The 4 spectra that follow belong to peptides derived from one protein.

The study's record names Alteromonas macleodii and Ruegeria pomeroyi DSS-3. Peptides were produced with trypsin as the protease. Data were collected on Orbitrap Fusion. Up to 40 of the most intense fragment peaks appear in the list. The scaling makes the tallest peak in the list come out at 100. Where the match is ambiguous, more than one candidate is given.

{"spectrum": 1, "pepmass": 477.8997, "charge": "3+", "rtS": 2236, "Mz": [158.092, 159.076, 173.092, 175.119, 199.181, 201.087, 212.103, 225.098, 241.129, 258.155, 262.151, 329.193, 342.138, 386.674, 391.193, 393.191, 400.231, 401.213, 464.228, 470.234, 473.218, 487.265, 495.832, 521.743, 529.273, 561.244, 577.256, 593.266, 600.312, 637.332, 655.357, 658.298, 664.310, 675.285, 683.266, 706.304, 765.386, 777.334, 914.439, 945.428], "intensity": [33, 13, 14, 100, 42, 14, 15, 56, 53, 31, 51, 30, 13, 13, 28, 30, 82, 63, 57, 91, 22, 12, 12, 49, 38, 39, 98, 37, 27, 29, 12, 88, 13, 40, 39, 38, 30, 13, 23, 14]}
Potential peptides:
1. FNKPPAAEGEESR (99%)
Fragment assignments:
175.119: y1
577.256: y5
470.234: b4-NH3
262.151: y2
521.743: y10 2+
706.304: y6
158.092: y1-NH3
391.193: y3
473.218: y9 2+
945.428: y9
777.334: y7
655.357: b6
487.265: b4
Likely interfering peptide: LLSHGEQAEAAM(ox)R (3+), giving y3 393.191, y4 464.228, y5 593.266, b6 637.332, y6 664.310, b7 765.386

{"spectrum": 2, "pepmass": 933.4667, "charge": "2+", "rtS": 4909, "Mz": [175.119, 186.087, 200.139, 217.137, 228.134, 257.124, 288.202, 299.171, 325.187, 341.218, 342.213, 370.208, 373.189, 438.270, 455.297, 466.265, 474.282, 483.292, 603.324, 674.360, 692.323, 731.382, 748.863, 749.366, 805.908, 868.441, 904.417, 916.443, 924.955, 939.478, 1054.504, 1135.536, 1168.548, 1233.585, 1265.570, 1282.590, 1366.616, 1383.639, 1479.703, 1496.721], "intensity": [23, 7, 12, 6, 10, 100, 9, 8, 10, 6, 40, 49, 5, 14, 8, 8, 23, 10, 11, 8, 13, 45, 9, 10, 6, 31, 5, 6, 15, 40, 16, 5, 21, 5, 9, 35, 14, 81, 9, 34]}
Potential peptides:
1. AANLLTNNDAHGAEWIR (99%)
Fragment assignments:
257.124: b3
1383.639: y12
370.208: b4
731.382: y6
939.478: y8
342.213: a4
1282.590: y11
1496.721: y13
868.441: y7
474.282: y3
175.119: y1
1168.548: y10
1054.504: y9
924.955: parent-NH3 2+
1366.616: y12-NH3
692.323: y12 2+
200.139: internal NL-CO
603.324: y4
749.366: y13 2+ iso1
228.134: internal NL
483.292: b5
288.202: y2
1479.703: y13-NH3
748.863: y13 2+
1265.570: y11-NH3
299.171: internal ANL
455.297: a5
674.360: y5
466.265: b5-NH3
186.087: internal AN
341.218: internal NLL

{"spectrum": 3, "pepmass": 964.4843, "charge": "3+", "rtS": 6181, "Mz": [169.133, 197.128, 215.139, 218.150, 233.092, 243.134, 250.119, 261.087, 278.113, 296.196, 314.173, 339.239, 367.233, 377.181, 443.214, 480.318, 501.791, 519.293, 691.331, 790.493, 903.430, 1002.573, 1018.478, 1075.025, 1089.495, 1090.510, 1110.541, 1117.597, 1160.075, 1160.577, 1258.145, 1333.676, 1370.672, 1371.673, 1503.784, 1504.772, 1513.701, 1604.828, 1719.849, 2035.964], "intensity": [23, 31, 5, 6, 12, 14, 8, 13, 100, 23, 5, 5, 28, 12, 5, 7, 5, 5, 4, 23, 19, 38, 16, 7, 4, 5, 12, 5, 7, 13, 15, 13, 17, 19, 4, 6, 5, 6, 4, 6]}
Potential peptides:
1. YNVPVVAISNDDTGISEDPDVRFAVAK (99%)
Fragment assignments:
278.113: b2
1002.573: y9
197.128: internal VP
367.233: internal PVVA
296.196: internal VPV
790.493: y7
169.133: internal VP-CO
1371.673: b13-H2O iso1
1370.672: b13-H2O
1018.478: y19 2+
1258.145: y24 2+
1160.577: y22 2+ iso1
261.087: b2-NH3
1333.676: y12
377.181: b3
1110.541: y21 2+
250.119: a2
1075.025: y20 2+
480.318: internal PVVAI
1160.075: y22 2+
218.150: y2
2035.964: y19
1604.828: y15
1117.597: y10
501.791: y9 2+
1503.784: y14
1719.849: y16

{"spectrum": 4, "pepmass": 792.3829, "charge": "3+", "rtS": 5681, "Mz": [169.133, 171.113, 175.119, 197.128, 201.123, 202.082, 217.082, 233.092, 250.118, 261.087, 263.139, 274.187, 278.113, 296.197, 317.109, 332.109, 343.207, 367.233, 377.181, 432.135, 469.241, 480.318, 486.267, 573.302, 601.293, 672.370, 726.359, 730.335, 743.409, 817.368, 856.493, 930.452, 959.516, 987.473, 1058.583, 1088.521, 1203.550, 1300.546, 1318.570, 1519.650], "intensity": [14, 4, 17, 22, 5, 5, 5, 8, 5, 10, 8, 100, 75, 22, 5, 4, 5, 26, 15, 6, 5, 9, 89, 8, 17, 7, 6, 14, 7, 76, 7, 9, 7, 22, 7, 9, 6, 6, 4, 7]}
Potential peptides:
1. YNVPVVAISNDDTGISEDPDVR (99%)
Fragment assignments:
274.187: y2
486.267: y4
817.368: y7
278.113: b2
367.233: internal PVVA
197.128: internal VP
296.197: internal VPV
987.473: y9
601.293: y5
175.119: y1
377.181: b3
730.335: y6
169.133: internal VP-CO
261.087: b2-NH3
930.452: y8
480.318: internal PVVAI
1088.521: y10
573.302: b5
743.409: b7
672.370: b6
856.493: b8
1519.650: y14
432.135: internal SNDD
1203.550: y11
217.082: internal DT
250.118: a2
317.109: internal SND
202.082: internal SN
469.241: y4-NH3
201.123: internal IS
332.109: internal DDT
171.113: internal VA
1318.570: y12

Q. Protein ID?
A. Pterin-binding enzyme domain protein (SPO1863, Q5LSA5, Ruegeria pomeroyi).

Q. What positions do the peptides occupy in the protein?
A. YNVPVVAISNDDTGISEDPDVR (143-164), YNVPVVAISNDDTGISEDPDVRFAVAK (143-169), AANLLTNNDAHGAEWIR (311-327), FNKPPAAEGEESR (328-340).

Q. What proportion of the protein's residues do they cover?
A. Sequence coverage is 16% (57 of 353 residues).